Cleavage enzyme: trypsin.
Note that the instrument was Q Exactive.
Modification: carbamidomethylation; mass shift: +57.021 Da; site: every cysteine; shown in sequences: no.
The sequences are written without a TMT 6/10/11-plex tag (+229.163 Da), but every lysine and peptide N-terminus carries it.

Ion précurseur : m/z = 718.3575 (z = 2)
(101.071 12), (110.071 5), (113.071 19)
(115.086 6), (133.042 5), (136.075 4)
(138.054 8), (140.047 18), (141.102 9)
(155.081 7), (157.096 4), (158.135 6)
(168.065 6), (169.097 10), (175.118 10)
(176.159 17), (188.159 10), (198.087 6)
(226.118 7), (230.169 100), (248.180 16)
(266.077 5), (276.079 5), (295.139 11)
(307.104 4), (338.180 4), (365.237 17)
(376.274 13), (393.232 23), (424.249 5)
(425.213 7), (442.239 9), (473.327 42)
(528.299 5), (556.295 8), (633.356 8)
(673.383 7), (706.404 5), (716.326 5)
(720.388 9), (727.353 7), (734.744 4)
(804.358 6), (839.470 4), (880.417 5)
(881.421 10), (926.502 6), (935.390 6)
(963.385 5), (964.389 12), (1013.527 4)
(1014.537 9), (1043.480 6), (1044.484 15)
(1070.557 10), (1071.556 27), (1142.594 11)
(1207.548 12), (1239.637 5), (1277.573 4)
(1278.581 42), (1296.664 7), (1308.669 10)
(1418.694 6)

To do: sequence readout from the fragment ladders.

Precursor (2+) at m/z 718.3575: neutral mass 1434.700 Da.

Reading the y ions from the C-terminus, with water plus a proton (19.018) as the start:
y1 376.274: +357.256 = K(+229.16)
y2 473.327: +97.053 = P
y3 633.356: +160.029 = C(+57.02)
y4 720.388: +87.032 = S
y5 880.417: +160.029 = C(+57.02)
y6 1043.480: +163.063 = Y
From the last y ion to the intact peptide (MH+): 392.23 = Y with the terminal +229.16

b series, read from the N-terminus, beginning at a proton (1.007):
b1 393.232: +392.225 = Y with the terminal +229.16
b2 556.295: +163.063 = Y
b3 716.326: +160.031 = C(+57.02)
b5 963.385: +247.059 = a gap, perhaps C(+57.02) + S
End of the b ladder to MH+ - H2O: 454.31 = a gap, perhaps K(+229.16) + P

The peptide comes out as YYCSCPK, calculated mass 1434.704 Da.

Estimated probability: 99%
Annotated peaks:
133.04 immonium C(cam)
136.08 immonium Y
230.17 intact tag
365.24 a1
376.27 y1
393.23 b1
473.33 y2
528.30 a2
556.30 b2
633.36 y3
716.33 b3
720.39 y4
880.42 y5
935.39 a5
963.39 b5
1043.48 y6